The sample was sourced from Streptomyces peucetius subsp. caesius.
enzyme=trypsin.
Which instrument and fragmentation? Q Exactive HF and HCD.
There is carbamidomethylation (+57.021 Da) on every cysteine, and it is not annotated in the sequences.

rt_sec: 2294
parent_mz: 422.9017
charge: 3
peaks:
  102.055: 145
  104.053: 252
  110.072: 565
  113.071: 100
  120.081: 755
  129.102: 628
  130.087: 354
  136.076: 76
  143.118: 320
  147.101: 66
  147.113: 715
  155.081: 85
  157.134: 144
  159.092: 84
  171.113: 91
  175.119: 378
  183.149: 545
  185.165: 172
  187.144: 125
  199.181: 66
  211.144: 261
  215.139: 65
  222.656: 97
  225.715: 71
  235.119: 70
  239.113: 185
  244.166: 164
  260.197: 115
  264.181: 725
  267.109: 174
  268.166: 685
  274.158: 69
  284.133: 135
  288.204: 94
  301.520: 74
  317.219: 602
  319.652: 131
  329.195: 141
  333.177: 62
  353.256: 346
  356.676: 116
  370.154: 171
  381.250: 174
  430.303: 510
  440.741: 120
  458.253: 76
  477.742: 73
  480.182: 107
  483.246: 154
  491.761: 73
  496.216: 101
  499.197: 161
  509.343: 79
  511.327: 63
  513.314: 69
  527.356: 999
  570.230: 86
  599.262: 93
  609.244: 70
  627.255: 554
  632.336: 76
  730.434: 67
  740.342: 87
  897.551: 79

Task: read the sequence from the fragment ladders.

The precursor m/z of 422.9017 at charge 3+ translates to a neutral mass of 1265.683 Da.

y ladder (C-terminus first), start = water + proton (19.018):
y1 147.113: +128.095 = K
y2 260.197: +113.084 = L/I
y3 317.219: +57.022 = G
y4 430.303: +113.084 = L/I
y5 527.356: +97.053 = P
Difference between MH+ and the last y ion: 739.33 = an unresolved gap

Stepping through the b ions from the N-terminus, beginning from a proton (1.007):
b 370.154: +369.147 = an unresolved gap
b 499.197: +129.043 = E
b 570.230: +71.033 = A
b 627.255: +57.025 = G
b 740.342: +113.087 = L/I

Result: [369.147]EAGLPLGLK, incomplete where a mass is shown. Mass does not tell L from I, so L stands for either.

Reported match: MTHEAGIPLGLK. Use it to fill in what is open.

- MTH: calculated 369.147, observed 369.147
The peptide's calculated mass is 1265.680 Da.

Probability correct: 0.99
Fragment annotation: y1 +K 147.113, y2 +L 260.197, y3 +G 317.219, y4 +L 430.303, y5 +P 527.356, y5^2 264.181, b3 +MTH 370.154, b4 +E 499.197, b5 +A 570.230, b6 +G 627.255, b7 +I 740.342, y1-H2O 129.102, y1-NH3 130.087, b6-H2O 609.244, a6 599.262, int. GI-CO 143.118, int. GI 171.113, int. IP-CO 183.149, int. IP 211.144, int. TH 239.113, int. HE 267.109, int. GIP 268.166, int. GIPL 381.250, immonium E 102.055, immonium M 104.053, immonium H 110.072